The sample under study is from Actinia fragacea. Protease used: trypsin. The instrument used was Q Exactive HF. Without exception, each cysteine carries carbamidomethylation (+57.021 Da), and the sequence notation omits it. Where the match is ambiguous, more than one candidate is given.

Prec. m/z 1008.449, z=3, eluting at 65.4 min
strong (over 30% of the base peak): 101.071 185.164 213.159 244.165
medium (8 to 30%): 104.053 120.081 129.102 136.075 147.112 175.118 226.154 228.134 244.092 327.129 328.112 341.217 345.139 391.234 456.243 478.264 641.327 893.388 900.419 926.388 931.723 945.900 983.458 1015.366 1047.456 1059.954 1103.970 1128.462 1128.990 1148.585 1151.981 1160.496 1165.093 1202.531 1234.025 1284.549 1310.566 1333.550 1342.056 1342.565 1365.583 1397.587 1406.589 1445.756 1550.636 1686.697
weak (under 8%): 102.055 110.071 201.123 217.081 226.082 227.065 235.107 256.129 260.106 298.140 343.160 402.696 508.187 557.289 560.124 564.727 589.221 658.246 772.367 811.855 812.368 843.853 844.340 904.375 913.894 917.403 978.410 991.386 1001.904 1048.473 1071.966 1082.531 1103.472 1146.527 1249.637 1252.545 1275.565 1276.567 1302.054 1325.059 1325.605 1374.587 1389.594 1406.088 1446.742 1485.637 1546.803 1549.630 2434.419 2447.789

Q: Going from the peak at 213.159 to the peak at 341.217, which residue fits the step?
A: The two peaks differ by 128.058; this matches glutamine (Q), residue mass 128.059.

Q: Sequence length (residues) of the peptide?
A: 26 residues in total.

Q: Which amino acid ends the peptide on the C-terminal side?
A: It is lysine (K).

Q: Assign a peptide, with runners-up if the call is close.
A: {"LVQDTFNSVEGFHCNEVM[+15.9949]GAMYSFPK": "99%"}

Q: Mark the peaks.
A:
y(1) 147.112
y(2) 244.165
y(3) 391.234
y(4) 478.264
y(5) 641.327
y(6) 772.367
y(8) 900.419
y(9) 1047.456
y(10) 1146.527
y(11) 1275.565
y(13) 1549.630
y(14) 1686.697
y(14)^2+ 843.853
y(16)^2+ 945.900
y(18)^2+ 1059.954
y(19)^2+ 1103.472
y(20)^2+ 1160.496
y(21)^2+ 1234.025
y(22)^2+ 1284.549
y(23)^2+ 1342.056
y(24)^2+ 1406.088
b(2) 213.159
b(3) 341.217
b(4) 456.243
b(5) 557.289
y(1)-H2O 129.102
y(2)-H2O 226.154
y(9)-CH4SO 983.458
y(10)-CH4SO 1082.531
y(13)-CH4SO 1485.637
y(14)-CH4SO^2+ 811.855
y(16)-CH4SO^2+ 913.894
y(17)-NH3^2+ 1001.904
y(20)-NH3^2+ 1151.981
y(22)-CH4SO^2+ 1252.545
y(23)-NH3^2+ 1333.550
y(24)-NH3^2+ 1397.587
a(2) 185.164
int(DT) 217.081
int(VQ) 228.134
int(SF) 235.107
int(QD) 244.092
int(GAM) 260.106
int(QDT-H2O) 327.129
int(VQD) 343.160
int(QDT) 345.139
immonium Q 101.071
immonium E 102.055
immonium M 104.053
immonium H 110.071
immonium F 120.081
immonium Y 136.075
y(11) 13C 1276.567
y(23)^2+ 13C 1342.565
y(24)^2+ 13C 1406.589
y(13) 13C 1550.636

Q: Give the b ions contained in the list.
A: b2, b3, b4 and b5.

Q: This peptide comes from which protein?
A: alanine transaminase (LOC116300404, A0A6P8ICA3, Actinia tenebrosa), residues 411 to 436.